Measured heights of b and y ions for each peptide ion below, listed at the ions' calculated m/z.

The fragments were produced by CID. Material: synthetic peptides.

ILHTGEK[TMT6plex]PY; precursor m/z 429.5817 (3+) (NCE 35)
* (279.134,32%) y2
* (318.700,3%) y3^2+
* (504.806,100%) b7^2+
* (530.785,2%) y7^2+
* (553.332,2%) b8^2+
* (587.327,2%) y8^2+
* (651.346,1%) b6

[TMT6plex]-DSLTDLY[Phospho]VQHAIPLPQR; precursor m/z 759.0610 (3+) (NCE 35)
* (345.197,4%) b1
* (400.230,14%) y3
* (432.229,3%) b2
* (466.277,7%) y8^2+
* (513.314,4%) y4
* (530.307,1%) y9^2+
* (545.313,5%) b3
* (579.841,1%) y10^2+
* (610.367,100%) y5
* (646.361,7%) b4
* (701.356,4%) y11^2+
* (723.451,36%) y6
* (741.347,25%) b10^2+
* (761.388,4%) b5
* (776.866,63%) b11^2+
* (794.488,30%) y7
* (815.411,2%) y13^2+
* (833.408,75%) b12^2+
* (865.935,2%) y14^2+
* (874.472,13%) b6
* (881.934,2%) b13^2+
* (922.477,1%) y15^2+
* (931.547,16%) y8
* (938.476,14%) b14^2+
* (965.993,3%) y16^2+
* (987.003,1%) b15^2+
* (1051.032,6%) b16^2+
* (1059.606,10%) y9
* (1117.502,10%) b7
* (1158.674,2%) y10
* (1216.570,8%) b8
* (1344.629,13%) b9

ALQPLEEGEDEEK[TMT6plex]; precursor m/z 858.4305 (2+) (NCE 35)
* (313.187,4%) b3
* (376.276,7%) y1
* (505.318,7%) y2
* (523.324,3%) b5
* (597.272,1%) y8^2+
* (634.361,4%) y3
* (652.366,6%) b6
* (653.814,3%) y9^2+
* (702.341,100%) y10^2+
* (749.388,7%) y4
* (766.370,17%) y11^2+
* (781.409,11%) b7
* (822.912,4%) y12^2+
* (838.430,5%) b8
* (878.430,2%) y5
* (935.452,15%) y6
* (967.473,4%) b9
* (1064.495,12%) y7
* (1082.500,1%) b10
* (1193.537,8%) y8
* (1211.543,5%) b11
* (1340.585,6%) b12
* (1403.674,29%) y10

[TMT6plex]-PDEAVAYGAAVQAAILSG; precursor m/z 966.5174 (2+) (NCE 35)
* (531.314,1%) y6
* (571.292,1%) b3
* (642.330,2%) b4
* (659.372,7%) y7
* (741.398,8%) b5
* (758.441,5%) y8
* (812.435,10%) b6
* (829.478,100%) y9
* (900.515,9%) y10
* (957.536,2%) y11
* (975.498,9%) b7
* (1032.520,3%) b8
* (1103.557,12%) b9
* (1120.600,4%) y12
* (1174.594,9%) b10
* (1191.637,4%) y13
* (1273.663,15%) b11
* (1290.705,1%) y14
* (1401.721,3%) b12
* (1472.758,2%) b13
* (1543.795,2%) b14

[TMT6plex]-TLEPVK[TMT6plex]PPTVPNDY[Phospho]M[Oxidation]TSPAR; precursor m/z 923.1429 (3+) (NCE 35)
* (331.218,4%) b1
* (343.209,6%) y3
* (430.241,3%) y4
* (444.302,8%) b2
* (531.289,2%) y5
* (563.865,71%) b6^2+
* (573.345,35%) b3
* (575.715,4%) y9^2+
* (612.392,11%) b7^2+
* (624.242,3%) y10^2+
* (660.918,2%) b8^2+
* (670.397,4%) b4
* (678.324,1%) y6
* (711.442,49%) b9^2+
* (724.300,1%) y12^2+
* (760.976,100%) b10^2+
* (769.466,10%) b5
* (772.826,3%) y13^2+
* (809.503,1%) b11^2+
* (821.353,20%) y14^2+
* (866.524,16%) b12^2+
* (999.982,6%) y15^2+
* (1036.380,3%) y8
* (1045.552,4%) b14^2+
* (1049.516,4%) y16^2+
* (1098.042,34%) y17^2+
* (1119.070,3%) b15^2+
* (1126.724,32%) b6
* (1150.423,4%) y9
* (1162.563,2%) y18^2+
* (1169.594,4%) b16^2+
* (1213.110,2%) b17^2+
* (1219.105,6%) y19^2+
* (1247.476,47%) y10
* (1261.636,2%) b18^2+
* (1297.155,3%) b19^2+
* (1346.545,7%) y11
* (1421.877,2%) b9
* (1447.592,3%) y12
* (1520.945,3%) b10
* (1544.645,6%) y13
* (1641.698,12%) y14

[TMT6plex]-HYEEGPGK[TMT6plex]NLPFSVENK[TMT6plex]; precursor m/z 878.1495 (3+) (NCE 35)
* (367.229,3%) b1
* (376.276,45%) y1
* (403.234,3%) y5^2+
* (471.730,2%) b6^2+
* (476.769,2%) y6^2+
* (490.319,11%) y2
* (530.292,10%) b2
* (581.837,5%) y8^2+
* (619.361,18%) y3
* (659.335,11%) b3
* (678.869,11%) b8^2+
* (718.430,10%) y4
* (735.891,82%) b9^2+
* (788.378,31%) b4
* (792.433,89%) b10^2+
* (805.462,24%) y5
* (817.488,5%) y10^2+
* (840.959,11%) b11^2+
* (845.399,34%) b5
* (845.998,81%) y11^2+
* (894.525,15%) y12^2+
* (914.493,29%) b12^2+
* (923.035,53%) y13^2+
* (942.452,5%) b6
* (952.530,16%) y6
* (958.009,8%) b13^2+
* (987.557,27%) y14^2+
* (999.473,3%) b7
* (1007.544,5%) b14^2+
* (1049.583,100%) y7
* (1052.078,23%) y15^2+
* (1072.065,18%) b15^2+
* (1129.086,58%) b16^2+
* (1133.610,52%) y16^2+
* (1162.667,6%) y8
* (1276.710,8%) y9
* (1356.731,3%) b8
* (1470.774,2%) b9
* (1583.858,3%) b10
* (1827.979,2%) b12
* (1845.063,2%) y13

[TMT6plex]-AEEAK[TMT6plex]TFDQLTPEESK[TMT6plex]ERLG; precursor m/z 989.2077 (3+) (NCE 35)
* (301.207,2%) b1
* (345.224,4%) y3
* (416.266,2%) y5^2+
* (430.250,5%) b2
* (459.782,6%) y6^2+
* (474.267,2%) y4
* (494.297,3%) b5^2+
* (524.303,5%) y7^2+
* (544.821,3%) b6^2+
* (559.292,9%) b3
* (588.825,2%) y8^2+
* (618.355,5%) b7^2+
* (630.330,3%) b4
* (637.351,17%) y9^2+
* (675.869,100%) b8^2+
* (687.875,6%) y10^2+
* (739.898,39%) b9^2+
* (744.417,21%) y11^2+
* (796.440,33%) b10^2+
* (808.446,47%) y12^2+
* (831.525,7%) y5
* (846.964,20%) b11^2+
* (865.960,21%) y13^2+
* (895.490,2%) b12^2+
* (918.557,14%) y6
* (939.494,12%) y14^2+
* (960.012,6%) b13^2+
* (1024.533,3%) b14^2+
* (1047.600,8%) y7
* (1088.635,2%) b6
* (1168.647,3%) y16^2+
* (1176.642,3%) y8
* (1204.165,15%) y17^2+
* (1235.704,1%) b7
* (1246.678,3%) b16^2+
* (1268.687,5%) y18^2+
* (1273.695,50%) y9
* (1311.199,12%) b17^2+
* (1333.208,7%) y19^2+
* (1350.731,43%) b8
* (1374.743,17%) y10
* (1389.250,2%) b18^2+
* (1478.789,2%) b9
* (1487.827,5%) y11
* (1591.873,3%) b10
* (1615.885,15%) y12
* (1692.921,2%) b11
* (1730.912,2%) y13
* (1919.016,1%) b13

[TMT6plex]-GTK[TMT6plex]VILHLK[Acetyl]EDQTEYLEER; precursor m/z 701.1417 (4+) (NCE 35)
* (287.192,1%) b1
* (304.162,11%) y2
* (355.179,2%) y5^2+
* (373.252,4%) b3^2+
* (388.239,2%) b2
* (403.269,16%) b7^3+
* (422.786,11%) b4^2+
* (433.204,9%) y3
* (440.964,3%) b8^3+
* (479.328,32%) b5^2+
* (497.666,59%) b9^3+
* (532.258,2%) y12^3+
* (534.254,2%) y8^2+
* (535.871,48%) b6^2+
* (540.680,54%) b10^3+
* (546.288,15%) y4
* (577.944,4%) y13^3+
* (579.022,100%) b11^3+
* (591.767,7%) y9^2+
* (604.400,100%) b7^2+
* (615.639,9%) y14^3+
* (621.708,56%) b12^3+
* (653.334,2%) y15^3+
* (655.391,16%) b13^3+
* (656.289,21%) y10^2+
* (660.942,20%) b8^2+
* (686.357,11%) y16^3+
* (709.352,22%) y5
* (741.341,6%) y11^2+
* (745.497,3%) b3
* (745.995,15%) b9^2+
* (752.760,32%) b15^3+
* (790.454,11%) b16^3+
* (797.883,9%) y12^2+
* (805.442,2%) y17^3+
* (810.516,12%) b10^2+
* (833.468,4%) b17^3+
* (838.394,21%) y6
* (839.125,11%) y18^3+
* (844.566,3%) b4
* (866.413,1%) y13^2+
* (868.030,19%) b11^2+
* (876.483,7%) b18^3+
* (922.955,3%) y14^2+
* (932.059,10%) b12^2+
* (939.442,26%) y7
* (957.650,4%) b5
* (979.497,1%) y15^2+
* (982.583,2%) b13^2+
* (1029.031,2%) y16^2+
* (1047.104,10%) b14^2+
* (1067.500,12%) y8
* (1070.734,8%) b6
* (1128.636,3%) b15^2+
* (1182.527,14%) y9
* (1185.178,2%) b16^2+
* (1311.570,16%) y10
* (1481.675,4%) y11

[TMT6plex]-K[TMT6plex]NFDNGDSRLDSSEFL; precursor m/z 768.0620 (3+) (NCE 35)
* (279.170,3%) y2
* (294.218,1%) b1^2+
* (351.239,2%) b2^2+
* (424.773,4%) b3^2+
* (482.287,36%) b4^2+
* (539.308,6%) b5^2+
* (567.819,3%) b6^2+
* (582.277,1%) y5
* (587.428,2%) b1
* (625.333,100%) b7^2+
* (668.849,2%) b8^2+
* (670.310,3%) y12^2+
* (701.471,3%) b2
* (746.899,8%) b9^2+
* (860.955,12%) b11^2+
* (904.471,3%) b12^2+
* (947.987,4%) b13^2+
* (963.566,4%) b4
* (1012.508,37%) b14^2+
* (1053.521,32%) y9
* (1077.609,2%) b5
* (1086.042,11%) b15^2+
* (1225.570,1%) y11
* (1249.658,5%) b7
* (1339.612,11%) y12

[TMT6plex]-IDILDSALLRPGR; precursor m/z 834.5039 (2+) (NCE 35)
* (329.193,13%) y3
* (343.254,7%) b1
* (391.753,2%) y7^2+
* (435.269,5%) y8^2+
* (458.281,34%) b2
* (485.294,3%) y4
* (492.783,3%) y9^2+
* (549.325,2%) y10^2+
* (571.365,11%) b3
* (598.378,3%) y5
* (605.867,15%) y11^2+
* (663.380,9%) y12^2+
* (670.411,11%) b10^2+
* (684.449,9%) b4
* (711.462,6%) y6
* (718.937,5%) b11^2+
* (747.448,23%) b12^2+
* (782.500,6%) y7
* (799.476,100%) b5
* (869.532,64%) y8
* (886.508,3%) b6
* (957.545,3%) b7
* (984.559,5%) y9
* (1070.630,6%) b8
* (1097.643,3%) y10
* (1183.714,5%) b9
* (1210.727,21%) y11
* (1325.754,11%) y12
* (1339.815,13%) b10
* (1493.889,5%) b12

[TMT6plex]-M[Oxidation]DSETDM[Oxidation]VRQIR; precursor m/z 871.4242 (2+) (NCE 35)
* (377.206,2%) b1
* (409.737,2%) y6^2+
* (416.262,4%) y3
* (492.233,41%) b2
* (572.363,2%) y4
* (625.812,41%) y10^2+
* (671.431,2%) y5
* (683.325,4%) y11^2+
* (708.307,13%) b4
* (784.368,7%) b11^2+
* (809.355,22%) b5
* (818.466,100%) y6
* (924.382,87%) b6
* (933.493,4%) y7
* (1034.541,13%) y8
* (1250.616,54%) y10
* (1326.587,4%) b9
* (1365.643,2%) y11
* (1567.729,9%) b11